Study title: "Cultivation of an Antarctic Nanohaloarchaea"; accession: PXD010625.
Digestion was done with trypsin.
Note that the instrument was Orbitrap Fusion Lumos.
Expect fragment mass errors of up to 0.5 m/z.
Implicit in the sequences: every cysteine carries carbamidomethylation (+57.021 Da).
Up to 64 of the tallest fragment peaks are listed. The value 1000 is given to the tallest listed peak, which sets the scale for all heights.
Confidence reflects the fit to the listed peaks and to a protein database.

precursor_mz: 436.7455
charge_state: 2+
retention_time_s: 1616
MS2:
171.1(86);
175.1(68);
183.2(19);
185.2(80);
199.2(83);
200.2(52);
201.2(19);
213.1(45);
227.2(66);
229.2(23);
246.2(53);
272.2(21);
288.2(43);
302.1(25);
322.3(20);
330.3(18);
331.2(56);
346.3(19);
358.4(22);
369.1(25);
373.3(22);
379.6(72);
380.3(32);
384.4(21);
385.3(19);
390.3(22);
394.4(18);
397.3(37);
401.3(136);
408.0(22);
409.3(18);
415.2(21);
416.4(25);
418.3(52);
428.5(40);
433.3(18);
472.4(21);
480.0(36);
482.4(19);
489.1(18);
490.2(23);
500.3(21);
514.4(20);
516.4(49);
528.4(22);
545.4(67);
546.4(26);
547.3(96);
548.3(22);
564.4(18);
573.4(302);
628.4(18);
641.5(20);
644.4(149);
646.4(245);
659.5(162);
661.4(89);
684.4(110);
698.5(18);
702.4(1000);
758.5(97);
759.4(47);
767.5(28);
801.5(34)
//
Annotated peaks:
y1: 175.1
y2: 288.2
y3: 401.3
y6: 702.4
y7: 801.5
b2: 171.1
y3-NH3: 384.4
y6-H2O: 684.4
Top candidate: AVDDALLR
Match confidence: possible
Alternative assignments: EVQDLIR, unlikely; EDQVILR, unlikely
Different peptides fit this precursor.
Measured neutral mass: 871.476 Da